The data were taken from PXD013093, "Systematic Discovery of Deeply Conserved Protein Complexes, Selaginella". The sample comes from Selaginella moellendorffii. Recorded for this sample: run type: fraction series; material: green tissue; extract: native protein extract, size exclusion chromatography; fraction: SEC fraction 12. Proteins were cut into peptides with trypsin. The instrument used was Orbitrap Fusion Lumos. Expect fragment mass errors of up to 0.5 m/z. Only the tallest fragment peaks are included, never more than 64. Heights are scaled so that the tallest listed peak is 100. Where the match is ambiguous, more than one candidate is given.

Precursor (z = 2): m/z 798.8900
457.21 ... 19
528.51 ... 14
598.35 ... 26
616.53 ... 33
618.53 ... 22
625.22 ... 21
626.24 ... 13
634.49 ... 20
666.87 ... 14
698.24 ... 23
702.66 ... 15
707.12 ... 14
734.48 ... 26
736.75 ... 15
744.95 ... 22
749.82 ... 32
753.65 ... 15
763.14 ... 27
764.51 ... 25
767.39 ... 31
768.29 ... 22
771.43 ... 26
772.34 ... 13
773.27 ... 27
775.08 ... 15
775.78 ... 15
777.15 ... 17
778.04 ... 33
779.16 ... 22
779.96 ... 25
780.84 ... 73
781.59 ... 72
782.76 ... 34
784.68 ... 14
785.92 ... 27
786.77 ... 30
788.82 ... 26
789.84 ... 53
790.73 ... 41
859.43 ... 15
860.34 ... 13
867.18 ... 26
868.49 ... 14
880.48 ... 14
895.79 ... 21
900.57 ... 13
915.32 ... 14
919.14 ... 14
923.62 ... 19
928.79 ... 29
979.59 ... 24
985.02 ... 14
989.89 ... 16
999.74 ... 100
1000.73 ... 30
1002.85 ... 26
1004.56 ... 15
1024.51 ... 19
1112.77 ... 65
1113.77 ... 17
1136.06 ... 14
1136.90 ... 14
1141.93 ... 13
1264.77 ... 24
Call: YTGYIAM(ox)YATLASR
Confidence in the match: 99%
Modifications: oxidation on M7
Precursor error: +0.0 ppm
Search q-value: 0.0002
Precursor neutral mass: 1595.765 Da
Ions assigned:
b5	598.35
y6	618.53
y7-NH3	764.51
y7	781.59
y7 isotope	782.76
parent-H2O^2+	789.84
y8	928.79
b8	979.59
y9	999.74
y9 isotope	1000.73
y10	1112.77
y10 isotope	1113.77
b11	1264.77